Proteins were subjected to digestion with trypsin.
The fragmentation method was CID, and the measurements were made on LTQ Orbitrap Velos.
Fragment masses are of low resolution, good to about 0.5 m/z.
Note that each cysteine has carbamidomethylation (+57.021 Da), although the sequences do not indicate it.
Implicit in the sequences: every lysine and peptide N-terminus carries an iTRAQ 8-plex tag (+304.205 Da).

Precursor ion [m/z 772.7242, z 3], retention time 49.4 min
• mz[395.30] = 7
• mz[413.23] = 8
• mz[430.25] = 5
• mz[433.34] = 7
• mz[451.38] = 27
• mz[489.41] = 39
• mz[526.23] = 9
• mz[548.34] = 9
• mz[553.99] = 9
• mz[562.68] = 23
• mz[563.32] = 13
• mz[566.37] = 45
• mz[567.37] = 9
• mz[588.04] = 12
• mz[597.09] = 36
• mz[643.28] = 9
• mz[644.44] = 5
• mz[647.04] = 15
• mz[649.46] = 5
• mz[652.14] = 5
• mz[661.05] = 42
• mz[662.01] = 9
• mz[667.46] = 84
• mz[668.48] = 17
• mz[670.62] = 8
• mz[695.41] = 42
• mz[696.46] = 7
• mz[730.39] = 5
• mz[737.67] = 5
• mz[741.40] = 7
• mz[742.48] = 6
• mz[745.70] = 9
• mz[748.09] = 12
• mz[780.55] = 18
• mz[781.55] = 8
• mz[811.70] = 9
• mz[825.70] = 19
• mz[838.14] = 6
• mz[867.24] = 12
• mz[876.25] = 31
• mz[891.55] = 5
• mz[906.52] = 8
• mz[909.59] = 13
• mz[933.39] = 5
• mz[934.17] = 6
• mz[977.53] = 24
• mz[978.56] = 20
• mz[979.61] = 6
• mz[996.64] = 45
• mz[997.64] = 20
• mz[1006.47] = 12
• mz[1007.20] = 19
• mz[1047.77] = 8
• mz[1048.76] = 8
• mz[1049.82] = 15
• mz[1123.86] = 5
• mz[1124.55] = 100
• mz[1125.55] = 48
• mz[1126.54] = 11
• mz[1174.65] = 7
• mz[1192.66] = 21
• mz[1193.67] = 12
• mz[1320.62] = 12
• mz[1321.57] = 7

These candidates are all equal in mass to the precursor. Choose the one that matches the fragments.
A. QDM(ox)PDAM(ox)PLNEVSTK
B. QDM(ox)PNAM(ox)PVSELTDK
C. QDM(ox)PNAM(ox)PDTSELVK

Option B. Per candidate, the matched b and y ions number 8 for A, 17 for B and 11 for C.

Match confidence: confident
What each peak is: y1 451.38, y2 566.37, y3 667.46, y4 780.55, y5 909.59, y6 996.64, y8 1192.66, y8^2 597.09, y9^2 670.62, y12^2 811.70, b3 695.41, b5 906.52, b6 977.53, b6^2 489.41, b7 1124.55, b7^2 562.68, b9 1320.62, b9^2 661.05, b12^2 825.70, b13^2 876.25, y3-18 649.46, y5-18 891.55, y8-18 1174.65, y8-18^2 588.04, b7-18^2 553.99, b2 or y7^2 548.34, y2 iso1 567.37, y3 iso1 668.48, b3 iso1 696.46, y4 iso1 781.55, y6 iso1 997.64, b7 iso1 1125.55, y8 iso1 1193.67, b9 iso1 1321.57